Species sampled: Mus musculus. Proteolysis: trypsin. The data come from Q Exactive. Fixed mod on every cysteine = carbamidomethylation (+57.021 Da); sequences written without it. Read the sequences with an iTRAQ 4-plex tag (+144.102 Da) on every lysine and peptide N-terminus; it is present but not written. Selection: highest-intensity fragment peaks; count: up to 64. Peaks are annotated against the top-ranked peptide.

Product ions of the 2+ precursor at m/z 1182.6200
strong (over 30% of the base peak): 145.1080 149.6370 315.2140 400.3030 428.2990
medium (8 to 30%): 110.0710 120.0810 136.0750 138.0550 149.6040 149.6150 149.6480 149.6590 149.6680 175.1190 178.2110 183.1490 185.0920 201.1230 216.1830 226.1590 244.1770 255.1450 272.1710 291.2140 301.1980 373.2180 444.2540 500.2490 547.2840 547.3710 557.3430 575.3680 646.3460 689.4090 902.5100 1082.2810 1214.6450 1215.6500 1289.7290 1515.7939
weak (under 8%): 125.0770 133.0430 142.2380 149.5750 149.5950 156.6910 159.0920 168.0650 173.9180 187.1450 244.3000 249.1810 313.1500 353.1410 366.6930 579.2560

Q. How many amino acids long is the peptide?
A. Its length is 20 residues.

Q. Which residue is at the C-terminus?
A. Arginine, symbol R.

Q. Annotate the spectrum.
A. 175.1190 [y1 +R] | 272.1710 [y2 +P] | 373.2180 [y3 +T] | 444.2540 [y4 +A] | 557.3430 [y5 +L] | 902.5100 [y8 +PFT] | 1214.6450 [y11 +PTN] | 1515.7939 [y14 +PFG] | 244.1770 [b1 +V] | 315.2140 [b2 +A] | 428.2990 [b3 +L] | 575.3680 [b4 +F] | 689.4090 [b5 +N] | 255.1450 [y2-17] | 216.1830 [a1] | 400.3030 [a3] | 547.3710 [a4] | 313.1500 [internal-PTN] | 500.2490 [internal-PFGPT] | 120.0810 [F immonium] | 133.0430 [C(cam) immonium] | 145.1080 [whole tag] | 1215.6500 [y11+i]

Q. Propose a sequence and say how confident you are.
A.
  VALFNCPFGPTNPFTLATPR (99%)

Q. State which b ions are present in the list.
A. b1, b2, b3, b4 and b5.